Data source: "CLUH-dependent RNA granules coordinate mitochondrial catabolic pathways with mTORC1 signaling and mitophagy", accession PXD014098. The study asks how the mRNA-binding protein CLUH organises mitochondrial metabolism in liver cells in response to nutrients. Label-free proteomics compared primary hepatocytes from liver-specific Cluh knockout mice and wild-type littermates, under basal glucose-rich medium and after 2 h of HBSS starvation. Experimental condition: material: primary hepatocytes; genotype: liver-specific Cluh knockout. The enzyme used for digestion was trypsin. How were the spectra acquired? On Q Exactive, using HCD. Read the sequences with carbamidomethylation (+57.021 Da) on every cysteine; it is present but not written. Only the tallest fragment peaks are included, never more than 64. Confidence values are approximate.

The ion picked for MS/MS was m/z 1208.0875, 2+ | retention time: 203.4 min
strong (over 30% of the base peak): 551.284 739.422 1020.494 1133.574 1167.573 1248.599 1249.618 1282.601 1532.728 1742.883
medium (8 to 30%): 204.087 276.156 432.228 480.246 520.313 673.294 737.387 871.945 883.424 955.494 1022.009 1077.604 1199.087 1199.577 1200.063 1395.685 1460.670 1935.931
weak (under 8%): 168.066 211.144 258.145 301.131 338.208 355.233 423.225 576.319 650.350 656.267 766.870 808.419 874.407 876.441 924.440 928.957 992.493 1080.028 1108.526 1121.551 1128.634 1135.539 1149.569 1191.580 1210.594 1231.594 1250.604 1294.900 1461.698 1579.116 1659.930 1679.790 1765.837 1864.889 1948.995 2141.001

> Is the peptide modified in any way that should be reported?
No, none.

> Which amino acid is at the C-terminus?
K, that is, lysine.

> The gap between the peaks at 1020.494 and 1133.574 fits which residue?
Subtraction gives 113.080, which matches the residue mass of leucine or isoleucine (L/I) (113.084).

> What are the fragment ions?
  276.156 y2
  423.225 y3
  480.246 y4
  551.284 y5
  650.350 y6
  737.387 y7
  808.419 y8
  955.494 y9
  1167.573 y11
  1282.601 y12
  1395.685 y13
  1532.728 y14
  766.870 y14++
  1742.883 y16
  871.945 y16++
  928.957 y17++
  1022.009 y18++
  258.145 b3
  673.294 b6
  883.424 b8
  1020.494 b9
  1133.574 b10
  1248.599 b11
  1460.670 b13
  1765.837 b16
  1864.889 b17
  1935.931 b18
  1149.569 y11-H2O
  2141.001 y19-NH3
  656.267 b6-NH3
  1231.594 b11-NH3
  874.407 b16-H2O++
  924.440 b17-NH3++
  992.493 a9
  1199.087 prec-H2O++
  1199.577 prec-NH3++
  211.144 int(PL)
  301.131 int(WN)

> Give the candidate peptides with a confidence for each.
LSGDWNPLHIDPDFASVAGFEK
Posterior probability: 0.99

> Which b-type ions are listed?
b3, b6, b8, b9, b10, b11, b13, b16, b17 and b18.

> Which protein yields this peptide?
Peroxisomal multifunctional enzyme type 2 (Hsd17b4, P51660), residues 506 to 527.

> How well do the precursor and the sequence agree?
Calculated m/z: 1208.0844; error: +2.6 ppm.

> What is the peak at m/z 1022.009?
The peak at m/z 1022.009 is assigned to y18++, which represents the last 18 residues (WNPLHIDPDFASVAGFEK), charge 2+.